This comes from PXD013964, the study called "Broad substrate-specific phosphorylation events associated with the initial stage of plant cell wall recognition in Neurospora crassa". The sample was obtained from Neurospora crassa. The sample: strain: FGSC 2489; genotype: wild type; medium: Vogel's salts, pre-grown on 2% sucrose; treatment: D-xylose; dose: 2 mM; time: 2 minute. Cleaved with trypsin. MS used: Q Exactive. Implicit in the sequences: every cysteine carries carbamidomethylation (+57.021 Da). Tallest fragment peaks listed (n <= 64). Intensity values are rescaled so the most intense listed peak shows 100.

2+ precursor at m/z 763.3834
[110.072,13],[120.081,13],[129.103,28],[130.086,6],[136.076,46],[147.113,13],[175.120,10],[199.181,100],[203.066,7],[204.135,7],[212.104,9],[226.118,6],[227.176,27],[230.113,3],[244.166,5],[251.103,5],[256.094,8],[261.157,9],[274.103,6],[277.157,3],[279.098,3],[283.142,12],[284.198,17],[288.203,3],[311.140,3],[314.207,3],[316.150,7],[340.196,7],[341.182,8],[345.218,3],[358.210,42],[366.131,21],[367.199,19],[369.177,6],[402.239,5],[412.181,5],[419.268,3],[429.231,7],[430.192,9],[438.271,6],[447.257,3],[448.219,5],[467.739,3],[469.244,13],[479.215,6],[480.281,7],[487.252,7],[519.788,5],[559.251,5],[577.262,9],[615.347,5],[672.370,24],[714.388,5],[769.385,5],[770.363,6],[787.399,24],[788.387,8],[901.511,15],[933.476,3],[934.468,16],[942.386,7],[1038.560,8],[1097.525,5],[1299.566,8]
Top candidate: LISDYFN[Deamidated]GKEPNK (prob. 99%)
Modifications: deamidation on N7 | Formula: C69H104N16O23 | Mass error: +4.1 ppm | Explained intensity: 70% | Cleavages seen: 11 of 12 | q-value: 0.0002 | Organism: Neurospora crassa | Order not shown by the fragments: none
Annotated peaks: 120.081 = imm(F), 129.103 = y1-H2O, 130.086 = y1-NH3, 136.076 = imm(Y), 147.113 = y1, 199.181 = a2, 203.066 = int(SD), 212.104 = int(PN), 227.176 = b2, 251.103 = int(DY-CO), 261.157 = y2, 279.098 = int(DY), 311.140 = int(YF), 314.207 = b3, 316.150 = int(ISD), 340.196 = y3-H2O, 341.182 = y3-NH3, 358.210 = y3, 366.131 = int(SDY), 429.231 = b4, 430.192 = int(N[Deamidated]GKE), 448.219 = int(FN[Deamidated]GK), 467.739 = y8^2, 469.244 = y4-H2O, 479.215 = int(ISDY), 487.252 = y4, 615.347 = y5, 672.370 = y6, 769.385 = y7-H2O, 770.363 = y7-NH3, 787.399 = y7, 934.468 = y8, 1097.525 = y9, 1299.566 = y11